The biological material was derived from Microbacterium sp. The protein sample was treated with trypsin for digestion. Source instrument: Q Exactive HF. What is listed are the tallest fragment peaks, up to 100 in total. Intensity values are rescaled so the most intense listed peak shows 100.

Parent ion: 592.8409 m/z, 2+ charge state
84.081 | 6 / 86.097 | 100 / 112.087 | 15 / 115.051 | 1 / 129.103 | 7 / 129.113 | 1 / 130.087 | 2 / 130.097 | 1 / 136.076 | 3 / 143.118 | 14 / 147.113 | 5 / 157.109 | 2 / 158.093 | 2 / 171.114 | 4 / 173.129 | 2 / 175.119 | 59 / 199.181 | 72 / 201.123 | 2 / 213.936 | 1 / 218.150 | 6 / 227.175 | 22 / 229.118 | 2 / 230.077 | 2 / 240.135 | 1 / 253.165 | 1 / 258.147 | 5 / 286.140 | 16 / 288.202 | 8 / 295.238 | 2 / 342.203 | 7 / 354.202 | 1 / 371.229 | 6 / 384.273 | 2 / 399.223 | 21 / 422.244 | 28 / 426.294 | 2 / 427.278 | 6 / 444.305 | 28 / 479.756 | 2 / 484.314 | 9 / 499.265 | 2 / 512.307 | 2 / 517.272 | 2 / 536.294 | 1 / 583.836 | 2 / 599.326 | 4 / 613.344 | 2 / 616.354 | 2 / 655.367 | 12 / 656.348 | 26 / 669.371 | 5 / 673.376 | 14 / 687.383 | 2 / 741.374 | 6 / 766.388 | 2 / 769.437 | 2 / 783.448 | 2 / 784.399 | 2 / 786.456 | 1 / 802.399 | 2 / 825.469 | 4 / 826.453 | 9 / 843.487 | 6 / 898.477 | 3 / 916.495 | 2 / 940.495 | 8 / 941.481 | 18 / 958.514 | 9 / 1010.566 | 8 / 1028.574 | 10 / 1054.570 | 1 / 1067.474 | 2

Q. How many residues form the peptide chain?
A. Residue count: 11.

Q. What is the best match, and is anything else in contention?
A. LLDGIGGDLRR [secure]

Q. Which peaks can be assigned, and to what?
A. 175.119 y1; 444.305 y3; 616.354 y5; 673.376 y6; 786.456 y7; 843.487 y8; 422.244 y8^2; 958.514 y9; 479.756 y9^2; 536.294 y10^2; 227.175 b2; 342.203 b3; 399.223 b4; 512.307 b5; 741.374 b8; 1010.566 b10; 157.109 y1-18; 158.093 y1-17; 426.294 y3-18; 427.278 y3-17; 599.326 y5-17; 655.367 y6-18; 656.348 y6-17; 769.437 y7-17; 825.469 y8-18; 826.453 y8-17; 940.495 y9-18; 941.481 y9-17; 1054.570 y10-17; 199.181 a2; 371.229 a4; 484.314 a5; 583.836 p-18^2; 115.051 int. GG; 143.118 int. GI-28; 171.114 int. GI; 201.123 int. LD-28; 229.118 int. LD; 230.077 int. GGD; 286.140 int. LDG; 86.097 immonium L/I; 112.087 immonium R-17; 129.113 immonium R

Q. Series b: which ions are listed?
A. b2, b3, b4, b5, b8 and b10.

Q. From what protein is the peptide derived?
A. Cold-shock protein (NS220_17430, A0A147ESF3, Microbacterium testaceum), residues 92 to 102 (shared; other genes: 3).

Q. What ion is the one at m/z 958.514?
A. That peak, m/z 958.514, is y9: the last 9 residues (DGIGGDLRR), charge 1+.